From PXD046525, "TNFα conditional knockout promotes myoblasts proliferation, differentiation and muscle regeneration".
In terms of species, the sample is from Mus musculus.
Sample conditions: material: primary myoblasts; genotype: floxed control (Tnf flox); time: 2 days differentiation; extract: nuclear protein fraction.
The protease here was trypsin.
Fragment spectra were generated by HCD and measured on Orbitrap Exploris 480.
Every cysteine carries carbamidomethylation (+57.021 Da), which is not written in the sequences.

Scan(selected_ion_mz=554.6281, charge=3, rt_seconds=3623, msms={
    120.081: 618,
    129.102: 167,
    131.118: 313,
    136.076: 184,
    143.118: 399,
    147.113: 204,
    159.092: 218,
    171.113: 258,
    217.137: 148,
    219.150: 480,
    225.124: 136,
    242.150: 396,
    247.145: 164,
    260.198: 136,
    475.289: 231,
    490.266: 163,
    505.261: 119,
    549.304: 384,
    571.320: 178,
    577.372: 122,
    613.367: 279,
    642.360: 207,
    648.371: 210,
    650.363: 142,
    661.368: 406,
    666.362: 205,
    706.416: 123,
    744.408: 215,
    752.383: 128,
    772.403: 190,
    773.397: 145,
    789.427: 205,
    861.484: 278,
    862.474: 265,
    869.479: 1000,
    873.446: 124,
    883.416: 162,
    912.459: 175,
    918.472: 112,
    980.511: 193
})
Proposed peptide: KGISLNMEQWSQLK
Estimated confidence: 0.99
Could also be: none close
Modified residues: none
Precursor error: +1.1 ppm
Backbone bonds with an ion: 7 of 13
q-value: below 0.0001
Protein: Activated RNA polymerase II transcriptional coactivator p15 (Sub1, P11031)
Neutral mass: 1660.862 Da
Stretches of unproven order: K1-N6, S11-Q12
Annotation:
147.11,y1
260.20,y2
475.29,y4
661.37,y5
789.43,y6
918.47,y7
613.37,b6
744.41,b7
873.45,b8
129.10,y1-H2O
772.40,y6-NH3
159.09,immonium W